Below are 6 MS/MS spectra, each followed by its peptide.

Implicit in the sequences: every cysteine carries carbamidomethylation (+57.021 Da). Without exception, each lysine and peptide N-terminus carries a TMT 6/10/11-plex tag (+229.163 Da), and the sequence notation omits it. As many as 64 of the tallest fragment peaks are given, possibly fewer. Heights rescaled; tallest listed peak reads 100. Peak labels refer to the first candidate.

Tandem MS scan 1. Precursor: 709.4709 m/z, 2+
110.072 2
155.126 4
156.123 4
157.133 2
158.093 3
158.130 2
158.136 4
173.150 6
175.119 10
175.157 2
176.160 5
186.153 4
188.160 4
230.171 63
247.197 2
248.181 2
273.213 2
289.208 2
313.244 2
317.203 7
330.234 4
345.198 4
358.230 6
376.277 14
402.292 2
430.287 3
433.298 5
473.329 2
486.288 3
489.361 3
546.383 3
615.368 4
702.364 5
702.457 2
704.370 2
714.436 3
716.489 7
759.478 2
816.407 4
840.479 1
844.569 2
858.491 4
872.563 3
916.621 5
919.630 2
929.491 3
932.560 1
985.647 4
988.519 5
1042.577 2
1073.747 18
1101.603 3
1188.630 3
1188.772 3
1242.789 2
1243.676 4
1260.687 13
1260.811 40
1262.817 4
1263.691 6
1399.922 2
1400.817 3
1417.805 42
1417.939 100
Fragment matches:
230.171 → tag ion
317.203 → a1
330.234 → y4++
345.198 → b1
376.277 → y1
433.298 → y2
546.383 → y3
702.457 → b2
716.489 → y5
759.478 → b3
844.569 → a4
872.563 → b4
985.647 → b5
1073.747 → y6
1417.939 → p
Plausible peptides: {"DKGLLGK": "firm, 99%"}
Modified residues: only the fixed ones | Bonds covered: 6 of 6 | Order not shown by the fragments: none

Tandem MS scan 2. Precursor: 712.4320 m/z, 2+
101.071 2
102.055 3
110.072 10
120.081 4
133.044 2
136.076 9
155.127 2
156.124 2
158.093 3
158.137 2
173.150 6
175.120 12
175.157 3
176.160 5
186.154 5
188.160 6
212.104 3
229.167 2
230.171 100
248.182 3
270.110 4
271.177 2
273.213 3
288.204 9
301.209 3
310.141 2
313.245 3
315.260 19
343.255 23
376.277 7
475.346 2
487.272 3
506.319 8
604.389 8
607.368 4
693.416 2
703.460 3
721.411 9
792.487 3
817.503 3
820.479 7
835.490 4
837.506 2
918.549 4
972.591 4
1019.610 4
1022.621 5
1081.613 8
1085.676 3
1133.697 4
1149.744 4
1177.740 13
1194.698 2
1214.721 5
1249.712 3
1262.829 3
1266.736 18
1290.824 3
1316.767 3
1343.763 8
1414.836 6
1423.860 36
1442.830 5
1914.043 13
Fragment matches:
136.076 → Imm-Y
230.171 → tag ion
315.260 → a1
343.255 → b1
506.319 → b2
604.389 → y3
607.368 → b3
693.416 → a4
703.460 → y4
721.411 → b4
792.487 → a5
817.503 → y5
820.479 → b5
918.549 → y6
1081.613 → y7
1149.744 → a6
1177.740 → b6
1262.829 → a7
1290.824 → b7
1423.860 → p
Plausible peptides: {"IYTNVKID": "firm, 99%"}
Modified residues: only the fixed ones | Bonds covered: 7 of 7 | Order not shown by the fragments: none

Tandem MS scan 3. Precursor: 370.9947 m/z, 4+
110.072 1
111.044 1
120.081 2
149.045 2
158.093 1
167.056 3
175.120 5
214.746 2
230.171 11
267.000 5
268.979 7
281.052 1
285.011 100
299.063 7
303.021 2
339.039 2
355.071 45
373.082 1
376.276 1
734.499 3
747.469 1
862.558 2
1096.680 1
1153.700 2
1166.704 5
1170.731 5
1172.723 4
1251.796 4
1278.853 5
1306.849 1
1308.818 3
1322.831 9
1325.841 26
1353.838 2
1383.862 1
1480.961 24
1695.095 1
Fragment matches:
120.081 → Imm-F
158.093 → y1-NH3
175.120 → y1
230.171 → tag ion
734.499 → b2
747.469 → y5
862.558 → b4
1278.853 → a6
1306.849 → b6
1480.961 → p
Plausible peptides: {"FKAGSKR": "good, 90%"}
Modified residues: only the fixed ones | Bonds covered: 3 of 6 | Order not shown by the fragments: F1-K2, A3-G4, S5-K6

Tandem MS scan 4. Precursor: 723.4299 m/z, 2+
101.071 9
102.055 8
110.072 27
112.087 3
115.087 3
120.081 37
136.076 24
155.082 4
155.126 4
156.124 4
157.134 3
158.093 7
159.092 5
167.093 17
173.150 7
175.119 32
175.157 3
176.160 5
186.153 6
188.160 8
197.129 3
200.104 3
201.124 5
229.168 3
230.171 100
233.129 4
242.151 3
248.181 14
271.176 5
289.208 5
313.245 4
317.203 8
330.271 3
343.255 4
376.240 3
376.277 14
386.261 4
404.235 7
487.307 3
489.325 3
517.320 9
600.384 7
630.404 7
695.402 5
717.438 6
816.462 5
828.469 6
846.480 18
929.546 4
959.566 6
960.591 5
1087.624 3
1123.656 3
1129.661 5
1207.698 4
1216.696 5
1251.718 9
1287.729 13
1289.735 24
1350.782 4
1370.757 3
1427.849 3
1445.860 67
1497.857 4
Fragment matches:
101.071 → Imm-Q
102.055 → Imm-E
112.087 → Imm-R-NH3
158.093 → y1-NH3
175.119 → y1
230.171 → tag ion
271.176 → y2-NH3
289.208 → a1
317.203 → b1
376.240 → a2
404.235 → b2
489.325 → a3
517.320 → b3
600.384 → y5
630.404 → b4
717.438 → b5
816.462 → y7
828.469 → b6-H2O
846.480 → b6
929.546 → y8
959.566 → b7
1087.624 → b8
1129.661 → y10
1445.860 → p
Plausible peptides: {"SSLLSEIQALR": "firm, 99%"}
Modified residues: only the fixed ones | Bonds covered: 9 of 10 | Order not shown by the fragments: A9-L10

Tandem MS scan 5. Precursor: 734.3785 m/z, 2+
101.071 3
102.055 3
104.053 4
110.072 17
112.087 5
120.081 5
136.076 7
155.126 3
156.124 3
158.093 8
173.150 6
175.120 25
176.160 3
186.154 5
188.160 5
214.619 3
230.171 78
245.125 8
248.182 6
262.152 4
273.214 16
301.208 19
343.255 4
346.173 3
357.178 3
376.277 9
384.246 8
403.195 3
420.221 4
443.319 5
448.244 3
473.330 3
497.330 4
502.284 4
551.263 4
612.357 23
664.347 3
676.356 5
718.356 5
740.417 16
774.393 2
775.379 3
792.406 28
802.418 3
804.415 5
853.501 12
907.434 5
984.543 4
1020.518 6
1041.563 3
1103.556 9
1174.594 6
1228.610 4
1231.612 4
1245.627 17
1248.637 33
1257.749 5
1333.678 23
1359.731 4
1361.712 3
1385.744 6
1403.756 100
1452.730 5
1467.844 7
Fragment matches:
101.071 → Imm-Q
104.053 → Imm-M
112.087 → Imm-R-NH3
158.093 → y1-NH3
175.120 → y1
230.171 → tag ion
245.125 → y2-NH3
262.152 → y2
273.214 → a1
301.208 → b1
346.173 → y3-NH3
357.178 → int. LDQ
384.246 → b2-CH4SO
403.195 → y4-NH3
420.221 → y4
448.244 → b2
497.330 → b3-CH4SO
551.263 → y5
612.357 → b4-CH4SO
664.347 → y6
676.356 → b4
740.417 → b5-CH4SO
774.393 → y7-H2O
775.379 → y7-NH3
792.406 → y7
804.415 → b5
853.501 → b6-CH4SO
907.434 → y8
984.543 → b7-CH4SO
1020.518 → y9
1041.563 → b8-CH4SO
1103.556 → y10-CH4SO
Plausible peptides: {"AM[+15.9949]LDQLMGTSR": "firm, 99%"}
Modified residues: oxidation on M2 | Bonds covered: 9 of 10 | Order not shown by the fragments: G8-T9

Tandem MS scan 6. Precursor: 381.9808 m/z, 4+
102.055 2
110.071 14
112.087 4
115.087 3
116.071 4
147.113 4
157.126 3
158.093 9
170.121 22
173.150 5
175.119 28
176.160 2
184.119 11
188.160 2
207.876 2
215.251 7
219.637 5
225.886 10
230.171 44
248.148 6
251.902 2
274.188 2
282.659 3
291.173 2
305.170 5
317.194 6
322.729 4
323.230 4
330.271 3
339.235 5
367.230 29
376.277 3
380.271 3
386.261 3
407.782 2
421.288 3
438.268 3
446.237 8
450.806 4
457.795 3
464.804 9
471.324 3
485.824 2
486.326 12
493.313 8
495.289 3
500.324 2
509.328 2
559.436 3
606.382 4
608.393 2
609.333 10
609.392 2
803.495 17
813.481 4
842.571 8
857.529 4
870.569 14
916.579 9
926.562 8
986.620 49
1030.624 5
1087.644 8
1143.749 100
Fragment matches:
102.055 → Imm-E
110.071 → Imm-H
112.087 → Imm-R-NH3
158.093 → y1-NH3
175.119 → y1
184.119 → b1++
219.637 → b2++
230.171 → tag ion
248.148 → b3++
305.170 → b4++
317.194 → y3
339.235 → a1
367.230 → b1
438.268 → b2
446.237 → y4
495.289 → b3
609.333 → b4
803.495 → y5
916.579 → y6
1030.624 → y7
1087.644 → y8
Plausible peptides: {"HAGNIKEAAR": "firm, 99%"}
Modified residues: only the fixed ones | Bonds covered: 8 of 9 | Order not shown by the fragments: none

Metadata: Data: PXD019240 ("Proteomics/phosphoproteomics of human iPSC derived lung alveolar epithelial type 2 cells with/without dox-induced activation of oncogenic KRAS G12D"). The sample comes from Homo sapiens. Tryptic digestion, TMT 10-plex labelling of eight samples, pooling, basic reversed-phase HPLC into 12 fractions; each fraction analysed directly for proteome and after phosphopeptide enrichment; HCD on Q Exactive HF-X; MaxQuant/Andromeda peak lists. Cleaved with trypsin. Spectra from Q Exactive HF-X. Where isotope peaks gave a fragment's charge, it was converted to its singly charged m/z.